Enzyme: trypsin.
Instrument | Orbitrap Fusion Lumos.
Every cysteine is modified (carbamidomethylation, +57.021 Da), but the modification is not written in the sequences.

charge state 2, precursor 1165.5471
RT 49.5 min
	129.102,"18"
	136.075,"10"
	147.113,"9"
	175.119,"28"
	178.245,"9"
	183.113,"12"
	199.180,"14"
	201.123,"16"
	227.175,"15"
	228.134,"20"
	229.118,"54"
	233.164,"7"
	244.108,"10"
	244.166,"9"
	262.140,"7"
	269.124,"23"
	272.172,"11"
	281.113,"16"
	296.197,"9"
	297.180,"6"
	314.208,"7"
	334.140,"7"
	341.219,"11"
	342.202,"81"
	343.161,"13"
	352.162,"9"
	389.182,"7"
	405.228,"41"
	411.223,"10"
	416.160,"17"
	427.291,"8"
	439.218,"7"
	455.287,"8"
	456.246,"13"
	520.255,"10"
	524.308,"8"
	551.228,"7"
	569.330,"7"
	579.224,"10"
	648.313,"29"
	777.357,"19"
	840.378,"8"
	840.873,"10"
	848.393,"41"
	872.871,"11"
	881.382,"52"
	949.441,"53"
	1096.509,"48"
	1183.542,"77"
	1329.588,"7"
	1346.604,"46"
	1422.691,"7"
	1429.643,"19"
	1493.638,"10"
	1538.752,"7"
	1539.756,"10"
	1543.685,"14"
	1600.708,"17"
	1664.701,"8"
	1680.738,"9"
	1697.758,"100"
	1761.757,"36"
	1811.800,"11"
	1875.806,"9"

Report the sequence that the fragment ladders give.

The neutral mass calculated from the precursor m/z 1165.5471 and charge 2+ is 2329.080 Da.

y ladder, starting at 19.018 for water plus a proton, read from the C-terminus:
y1 175.119: +156.101 = R
y3 405.228: +230.109 = a gap, perhaps E + T, or M + V
y4 520.255: +115.027 = D
y5 648.313: +128.058 = Q
y6 777.357: +129.044 = E
y7 848.393: +71.036 = A
y8 949.441: +101.048 = T
y9 1096.509: +147.068 = F
y10 1183.542: +87.033 = S
y11 1346.604: +163.062 = Y
y12 1493.638: +147.034 = M(+15.99)
y14 1664.701: +171.063 = a gap, perhaps G + N
y15 1761.757: +97.056 = P
y16 1875.806: +114.049 = N
The last y ion falls 454.28 short of MH+, which corresponds to a gap, left open

Start at 1.007 (a proton) and follow the b series from the N-terminus:
b2 229.118: +228.111 = a gap, perhaps D + L/I, or E + V, or M + P
b3 342.202: +113.084 = L/I
b4 455.287: +113.085 = L/I
b5 569.330: +114.043 = N

Result: [228.111 Da]LLNP[171.063 Da]M(+15.99)YSFTAEQD[230.109 Da]R, incomplete where a mass is shown. L is written for L/I.

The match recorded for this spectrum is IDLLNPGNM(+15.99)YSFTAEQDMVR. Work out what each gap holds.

Gap 228.111 -> ID (228.111)
Gap 171.063 -> GN (171.064)
Gap 230.109 -> MV (230.109)
Peptide mass: 2329.072 Da (calculated).

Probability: 99%
Annotation:
- 136.08: imm. Y
- 175.12: y1
- 199.18: internal-LL-28
- 201.12: a2
- 227.18: internal-LL
- 228.13: internal-LN
- 229.12: b2
- 269.12: internal-NPG
- 314.21: a3
- 341.22: internal-LLN
- 342.20: b3
- 405.23: y3
- 416.16: internal-PGNM(+15.99)
- 427.29: a4
- 455.29: b4
- 456.25: internal-DLLN
- 520.26: y4
- 569.33: b5
- 579.22: internal-PGNM(+15.99)Y
- 648.31: y5
- 777.36: y6
- 848.39: y7
- 872.87: y15-17^2
- 881.38: y15^2
- 949.44: y8
- 1096.51: y9
- 1183.54: y10
- 1329.59: y11-17
- 1346.60: y11
- 1429.64: y12-64
- 1493.64: y12
- 1543.69: y13-64
- 1600.71: y14-64
- 1664.70: y14
- 1697.76: y15-64
- 1761.76: y15
- 1811.80: y16-64
- 1875.81: y16